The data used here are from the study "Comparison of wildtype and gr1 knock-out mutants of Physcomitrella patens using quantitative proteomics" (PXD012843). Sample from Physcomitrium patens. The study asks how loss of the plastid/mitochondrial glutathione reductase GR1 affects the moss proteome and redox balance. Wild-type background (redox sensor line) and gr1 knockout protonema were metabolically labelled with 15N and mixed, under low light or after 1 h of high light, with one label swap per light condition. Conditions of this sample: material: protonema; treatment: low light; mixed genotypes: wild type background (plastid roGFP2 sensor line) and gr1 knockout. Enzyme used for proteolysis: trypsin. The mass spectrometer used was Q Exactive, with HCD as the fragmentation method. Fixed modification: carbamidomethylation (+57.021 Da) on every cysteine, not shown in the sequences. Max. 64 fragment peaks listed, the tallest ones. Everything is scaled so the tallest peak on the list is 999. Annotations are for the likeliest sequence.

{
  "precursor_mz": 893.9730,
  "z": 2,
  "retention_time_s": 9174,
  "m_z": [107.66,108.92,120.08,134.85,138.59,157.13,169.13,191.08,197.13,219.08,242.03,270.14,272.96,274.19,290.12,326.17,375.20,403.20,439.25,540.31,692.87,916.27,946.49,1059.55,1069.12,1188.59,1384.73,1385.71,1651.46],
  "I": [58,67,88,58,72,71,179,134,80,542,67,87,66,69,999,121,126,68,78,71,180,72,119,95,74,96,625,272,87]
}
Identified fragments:
169.13: int(PV-CO)
191.08: a2
197.13: int(PV)
219.08: b2
290.12: b3
326.17: int(PVE)
375.20: a4
403.20: b4
439.25: int(IPVE)
692.87: y12++
946.49: y8
1059.55: y9
1188.59: y10
1384.73: y12
Peptide: SMAIPVELTDQDQLVK
Confidence: probable
Elemental formula: C77H131N19O27S; Error: +7.4 ppm; Bonds covered: 6 of 15; Source protein: T-complex protein 1 subunit delta (LOC112275283, A9T431); Residues: 139-154; Organism: Physcomitrium patens; Observed mass: 1785.931 Da